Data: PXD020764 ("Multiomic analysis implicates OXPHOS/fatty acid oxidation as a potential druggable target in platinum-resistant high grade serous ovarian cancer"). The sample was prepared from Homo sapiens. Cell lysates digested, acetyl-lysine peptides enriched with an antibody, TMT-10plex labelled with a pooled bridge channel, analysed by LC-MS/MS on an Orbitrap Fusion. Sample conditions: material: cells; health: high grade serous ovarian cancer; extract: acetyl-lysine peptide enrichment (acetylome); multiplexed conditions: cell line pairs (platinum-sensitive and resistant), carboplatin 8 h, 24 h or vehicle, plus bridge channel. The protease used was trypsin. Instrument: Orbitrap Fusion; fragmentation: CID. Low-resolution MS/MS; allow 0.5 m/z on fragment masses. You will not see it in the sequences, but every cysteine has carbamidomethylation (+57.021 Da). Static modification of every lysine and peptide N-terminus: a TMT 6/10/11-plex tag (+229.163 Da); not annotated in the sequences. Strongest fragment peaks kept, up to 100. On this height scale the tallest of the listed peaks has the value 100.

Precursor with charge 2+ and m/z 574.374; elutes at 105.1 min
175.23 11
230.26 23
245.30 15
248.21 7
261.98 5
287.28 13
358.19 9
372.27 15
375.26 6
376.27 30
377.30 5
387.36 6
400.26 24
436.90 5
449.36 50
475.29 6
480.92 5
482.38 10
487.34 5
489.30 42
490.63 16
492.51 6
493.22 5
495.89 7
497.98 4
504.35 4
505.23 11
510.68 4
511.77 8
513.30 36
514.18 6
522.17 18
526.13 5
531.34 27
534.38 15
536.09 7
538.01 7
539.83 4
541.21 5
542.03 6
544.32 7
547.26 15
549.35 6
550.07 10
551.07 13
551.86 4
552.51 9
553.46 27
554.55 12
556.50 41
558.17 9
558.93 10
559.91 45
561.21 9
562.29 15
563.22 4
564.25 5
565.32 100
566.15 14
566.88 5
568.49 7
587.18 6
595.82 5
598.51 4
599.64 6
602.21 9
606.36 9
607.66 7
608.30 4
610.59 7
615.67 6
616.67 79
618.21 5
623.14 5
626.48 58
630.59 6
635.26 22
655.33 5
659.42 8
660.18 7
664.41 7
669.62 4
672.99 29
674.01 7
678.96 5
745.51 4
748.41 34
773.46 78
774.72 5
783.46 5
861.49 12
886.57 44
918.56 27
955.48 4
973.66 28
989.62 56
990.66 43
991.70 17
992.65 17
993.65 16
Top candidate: GIILFISR
Est. probability: 0.99
Modified residues: only the fixed ones
Theoretical neutral mass: 1146.7328 Da
Cleavages seen: 7 of 7
Protein's organism: Homo sapiens
Neutral mass: 1146.733 Da
Order taken from the database: none
Peak annotations:
375.26: y3+
522.17: y4+
635.26: y5+
748.41: y6+
861.49: y7+
287.28: b1+
400.26: b2+
513.30: b3+
626.48: b4+
773.46: b5+
886.57: b6+
973.66: b7+
358.19: y3-NH3+
505.23: y4-NH3+
608.30: b4-H2O+
955.48: b7-H2O+
372.27: a2+
745.51: a5+
565.32: p-H2O++
514.18: b3+ isotope